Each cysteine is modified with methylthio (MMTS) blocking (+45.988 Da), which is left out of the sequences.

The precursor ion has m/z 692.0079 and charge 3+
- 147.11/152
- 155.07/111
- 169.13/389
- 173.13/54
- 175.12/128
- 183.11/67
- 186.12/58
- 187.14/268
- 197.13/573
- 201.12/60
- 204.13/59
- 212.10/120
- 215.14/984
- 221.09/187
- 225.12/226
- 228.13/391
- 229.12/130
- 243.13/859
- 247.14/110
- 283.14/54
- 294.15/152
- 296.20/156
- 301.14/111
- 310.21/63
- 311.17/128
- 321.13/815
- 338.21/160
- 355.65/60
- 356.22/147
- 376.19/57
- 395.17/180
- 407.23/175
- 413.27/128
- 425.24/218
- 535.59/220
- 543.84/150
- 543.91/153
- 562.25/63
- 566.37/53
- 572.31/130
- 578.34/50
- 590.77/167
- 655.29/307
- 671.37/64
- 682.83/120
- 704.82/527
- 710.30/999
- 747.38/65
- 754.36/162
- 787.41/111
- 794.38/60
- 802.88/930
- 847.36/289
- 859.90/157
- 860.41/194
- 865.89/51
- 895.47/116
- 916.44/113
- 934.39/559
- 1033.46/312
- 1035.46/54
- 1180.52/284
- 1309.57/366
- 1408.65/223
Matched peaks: {"y1": 175.12, "y6": 710.30, "y6(2+)": 355.65, "y7": 847.36, "y8": 934.39, "y9": 1033.46, "y10": 1180.52, "y10(2+)": 590.77, "y11": 1309.57, "y11(2+)": 655.29, "y12": 1408.65, "y12(2+)": 704.82, "y13(2+)": 754.36, "y14(2+)": 802.88, "y15(2+)": 859.90, "y16(2+)": 916.44, "b2": 243.13, "b3": 356.22, "b2-H2O": 225.12, "b3-H2O": 338.21, "a2": 215.14, "int. PV-CO": 169.13, "int. PV": 197.13, "int. VE-CO": 201.12, "int. NP": 212.10, "int. LN": 228.13, "int. VE": 229.12, "int. FV": 247.14, "int. PVV": 296.20, "int. NPV": 311.17, "int. VEF": 376.19, "int. PVVE": 425.24, "int. PVVEF": 572.31, "int. PVVEFV": 671.37, "y15(2+)+i": 860.41}
Candidate sequences:
1. ELLNPVVEFVSHPSTTCR (confident)
Modifications: only the fixed ones
Precursor mass error: -0.2 ppm
Explained intensity: 73%
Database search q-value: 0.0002
Protein match: DNA-dependent protein kinase catalytic subunit (PRKDC, P78527)
Protein positions: 2453-2470
Organism: Homo sapiens
Measured neutral mass: 2073.002 Da

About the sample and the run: Organism(s): Homo sapiens. Sample conditions: strain: HEK293T; material: cells (anti-FLAG immunoprecipitate); treatment: empty vector control; time: 48 h after transfection; extract: glycine eluate, trypsin digest. The sample was digested using trypsin. Instrument and fragmentation method: Q Exactive, HCD.